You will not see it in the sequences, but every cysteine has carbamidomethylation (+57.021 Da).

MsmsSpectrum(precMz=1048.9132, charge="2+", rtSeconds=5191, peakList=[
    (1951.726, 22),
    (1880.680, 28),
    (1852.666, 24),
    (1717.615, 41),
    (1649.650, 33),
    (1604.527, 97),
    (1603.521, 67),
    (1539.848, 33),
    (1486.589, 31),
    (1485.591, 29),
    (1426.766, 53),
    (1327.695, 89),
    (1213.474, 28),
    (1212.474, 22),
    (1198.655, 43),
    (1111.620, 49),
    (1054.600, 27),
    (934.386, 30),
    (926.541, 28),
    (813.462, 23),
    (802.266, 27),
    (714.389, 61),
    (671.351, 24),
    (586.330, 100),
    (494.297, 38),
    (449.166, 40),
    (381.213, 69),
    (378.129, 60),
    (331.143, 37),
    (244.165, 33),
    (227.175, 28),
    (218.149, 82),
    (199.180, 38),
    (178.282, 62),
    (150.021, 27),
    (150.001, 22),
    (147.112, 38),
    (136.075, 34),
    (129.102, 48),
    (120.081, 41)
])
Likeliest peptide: DDFAYCLNCFCDLYAK, carrying a sodium ion in place of a proton (+21.982 Da) at an undetermined site
Confidence in the match: probable
Close rivals: n/a
Precursor neutral mass: 2095.812 Da
Assigned peaks: imm F at 120.081 | y(1)-H2O at 129.102 | imm Y at 136.075 | y(1) at 147.112 | y(2) at 218.149 | b(3) at 378.129 | y(3) at 381.213 | b(4) at 449.166 | y(4) at 494.297 | y(9) at 1212.474 | y(9) M+1 at 1213.474 | y(11) at 1485.591 | y(11) M+1 at 1486.589 | b(12) at 1603.521 | b(12) M+1 at 1604.527

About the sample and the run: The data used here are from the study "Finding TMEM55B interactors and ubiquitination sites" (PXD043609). Taxon: Homo sapiens. Conditions of this sample: strain: U2OS; material: cells; genotype: overexpression of TMEM55B-GFP; extract: GFP immunoprecipitation, gel bands. The digestion used trypsin. The spectra come from Orbitrap Fusion Lumos, and fragmentation was by HCD.